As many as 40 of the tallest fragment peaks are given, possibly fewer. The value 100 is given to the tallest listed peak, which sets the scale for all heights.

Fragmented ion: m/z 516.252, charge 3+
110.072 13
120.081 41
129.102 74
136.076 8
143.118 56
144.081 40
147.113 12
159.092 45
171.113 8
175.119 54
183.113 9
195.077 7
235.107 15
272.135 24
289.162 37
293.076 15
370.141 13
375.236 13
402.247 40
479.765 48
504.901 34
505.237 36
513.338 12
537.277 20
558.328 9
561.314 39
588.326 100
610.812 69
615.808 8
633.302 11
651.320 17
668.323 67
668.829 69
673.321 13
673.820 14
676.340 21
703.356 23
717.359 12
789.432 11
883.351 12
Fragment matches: 175.119 y(1); 289.162 y(2); 402.247 y(3); 588.326 y(4); 703.356 y(5); 479.765 y(7)²⁺; 537.277 y(8)²⁺; 610.812 y(9)²⁺; 668.323 y(10)²⁺; 272.135 y(2)-NH3; 195.077 b(2)-NH3; 120.081 imm F; 159.092 imm W; 668.829 y(10)²⁺ iso1
Best match: NPDFDRVDWINR
Probability correct: 99%
Elemental formula: C68H99N21O21; Theoretical neutral mass: 1545.7324 Da; Cleavages seen: 9 of 11; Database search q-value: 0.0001; Measured neutral mass: 1545.734 Da; Order not shown by the fragments: N1-P2, R6-V7

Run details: Sample origin: Arabidopsis thaliana. Conditions of this sample: strain: Col-0; material: roots; treatment: naphthyl acetic acid; dose: 5 µM; time: 3 days after treatment (17 days growth); medium: 0.3x Murashige and Skoog, 1% sucrose, liquid; extract: anti-GFP co-immunoprecipitation of crosslinked microsomes. The protease here was trypsin. Tandem mass spectra were obtained on Q Exactive.